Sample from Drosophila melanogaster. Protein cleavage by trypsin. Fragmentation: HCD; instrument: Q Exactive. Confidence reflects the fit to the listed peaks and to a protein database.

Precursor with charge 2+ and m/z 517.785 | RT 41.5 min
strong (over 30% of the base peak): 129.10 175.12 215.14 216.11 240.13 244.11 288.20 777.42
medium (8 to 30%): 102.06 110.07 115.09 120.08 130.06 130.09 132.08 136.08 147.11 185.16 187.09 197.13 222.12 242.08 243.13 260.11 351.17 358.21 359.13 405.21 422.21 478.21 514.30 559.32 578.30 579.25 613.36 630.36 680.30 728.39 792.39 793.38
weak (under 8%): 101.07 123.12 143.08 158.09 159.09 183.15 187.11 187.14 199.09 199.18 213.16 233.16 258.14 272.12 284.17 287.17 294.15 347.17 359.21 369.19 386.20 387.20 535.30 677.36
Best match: EKFAGVDIR [high, 99%]
PTMs: none; Matched intensity: 30%; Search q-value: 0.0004; Protein's organism: Drosophila melanogaster; Observed mass: 1033.555 Da
Assignments: 102.06 = a1; 120.08 = immonium F; 158.09 = y1-NH3; 175.12 = y1; 240.13 = b2-H2O; 258.14 = b2; 272.12 = internal GVD; 288.20 = y2; 386.20 = y3-NH3; 387.20 = b3-H2O; 405.21 = b3; 559.32 = y5; 630.36 = y6; 777.42 = y7